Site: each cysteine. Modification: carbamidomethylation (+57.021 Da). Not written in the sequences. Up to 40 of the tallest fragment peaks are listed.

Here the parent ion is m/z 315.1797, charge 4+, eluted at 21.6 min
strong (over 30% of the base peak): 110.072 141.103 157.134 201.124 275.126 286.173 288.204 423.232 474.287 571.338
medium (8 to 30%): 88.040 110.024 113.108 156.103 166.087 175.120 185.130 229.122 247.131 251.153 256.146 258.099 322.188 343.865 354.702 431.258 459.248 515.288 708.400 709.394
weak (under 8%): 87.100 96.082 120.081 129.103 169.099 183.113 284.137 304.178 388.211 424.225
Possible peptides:
1. DIAIHHPWIR (very strong, 99%)
Molecular formula: C59H88N18O13; Calculated mass: 1256.6778 Da; Matched intensity: 80%; Bonds covered: 7 of 9; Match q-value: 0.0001; Protein's organism: Homo sapiens; Measured neutral mass: 1256.690 Da
Matched peaks: 88.040 a1, 110.072 imm H, 157.134 int IA-28, 175.120 y1, 185.130 int IA, 201.124 a2, 229.122 b2, 247.131 int HH-28, 251.153 int IH, 275.126 int HH, 286.173 y4^2+, 288.204 y2, 322.188 int AIH, 343.865 y8^3+, 354.702 y5^2+, 388.211 int IHH, 423.232 y6^2+, 459.248 int AIHH, 474.287 y3, 515.288 y8^2+, 571.338 y4, 708.400 y5

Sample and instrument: Sample from Homo sapiens. The sample: material: kidney biopsy, formalin-fixed paraffin-embedded; clinical group: focal segmental glomerulosclerosis (children). For digestion, trypsin was used. Precursors were fragmented using HCD; instrument: Q Exactive HF.